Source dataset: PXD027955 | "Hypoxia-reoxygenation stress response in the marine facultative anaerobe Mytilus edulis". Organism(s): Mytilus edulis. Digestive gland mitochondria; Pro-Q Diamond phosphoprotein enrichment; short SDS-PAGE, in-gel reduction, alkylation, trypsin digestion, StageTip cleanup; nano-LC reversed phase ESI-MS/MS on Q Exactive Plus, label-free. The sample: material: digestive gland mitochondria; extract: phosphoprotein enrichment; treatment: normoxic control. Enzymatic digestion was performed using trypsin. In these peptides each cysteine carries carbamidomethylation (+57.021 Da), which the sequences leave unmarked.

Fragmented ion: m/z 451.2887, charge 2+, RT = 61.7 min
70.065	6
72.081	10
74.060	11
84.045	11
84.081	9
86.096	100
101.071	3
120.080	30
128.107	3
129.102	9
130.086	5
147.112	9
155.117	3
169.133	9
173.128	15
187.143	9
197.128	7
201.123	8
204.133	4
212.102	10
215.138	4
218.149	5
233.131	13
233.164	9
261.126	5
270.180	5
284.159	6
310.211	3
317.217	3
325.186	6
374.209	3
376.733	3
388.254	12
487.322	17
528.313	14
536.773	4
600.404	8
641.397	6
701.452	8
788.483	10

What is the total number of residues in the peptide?
Its length is 9 residues.

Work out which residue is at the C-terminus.
Lysine, K.

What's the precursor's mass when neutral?
Applying (m/z − 1.00728) × 2 yields 900.563 Da.

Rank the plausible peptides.
- LSTIVGLAK, 99%

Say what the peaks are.
72.081 is Imm-V | 74.060 is Imm-T | 84.081 is Imm-K-NH3 | 86.096 is Imm-L/I | 129.102 is y(1)-H2O | 130.086 is y(1)-NH3 | 147.112 is y(1) | 173.128 is a(2) | 187.143 is int TI-CO | 197.128 is int TI-H2O | 201.123 is b(2) | 215.138 is int TI | 218.149 is y(2) | 270.180 is int IVG | 284.159 is b(3)-H2O | 388.254 is y(4) | 487.322 is y(5) | 600.404 is y(6) | 701.452 is y(7) | 788.483 is y(8)
Likely interfering peptide: M(ox)ILPNIGK, 2+, precursor 451.26. Ions: 204.133 is y(2) | 261.126 is b(2) | 317.217 is y(3) | 374.209 is b(3) | 528.313 is y(5) | 641.397 is y(6)